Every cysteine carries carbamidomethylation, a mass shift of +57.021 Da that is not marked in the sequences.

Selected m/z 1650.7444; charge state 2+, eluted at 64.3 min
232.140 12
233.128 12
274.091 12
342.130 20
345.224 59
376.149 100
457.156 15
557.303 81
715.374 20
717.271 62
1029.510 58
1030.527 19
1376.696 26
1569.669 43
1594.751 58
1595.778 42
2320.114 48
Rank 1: YTPYDPEDPGQETNVSMSFIWQSAPDIGR (confidence 0.90)
PTMs: none
Formula: C146H210N36O50S
Share of listed intensity explained: 73%
Measured neutral mass: 3299.474 Da
Order not fixed by the main ion series: Y1-D8, P9-M17, S18-I20, W21-Q22, S23-A24, P25-D26, G28-R29
Labelled peaks: y2 at 232.140 | DPE internal at 342.130 | y3 at 345.224 | PYD internal at 376.149 | DPED internal at 457.156 | y5 at 557.303 | y7 at 715.374 | PYDPED internal at 717.271 | y9 at 1029.510 | y12 at 1376.696 | y21 at 2320.114

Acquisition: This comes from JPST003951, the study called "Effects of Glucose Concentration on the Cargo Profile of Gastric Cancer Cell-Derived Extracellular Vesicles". Sample source (organism): Mus musculus. Experimental condition: strain: GAN-KP gastric cancer cells; material: extracellular vesicles from conditioned medium. The sample was digested using trypsin. Run on Q Exactive.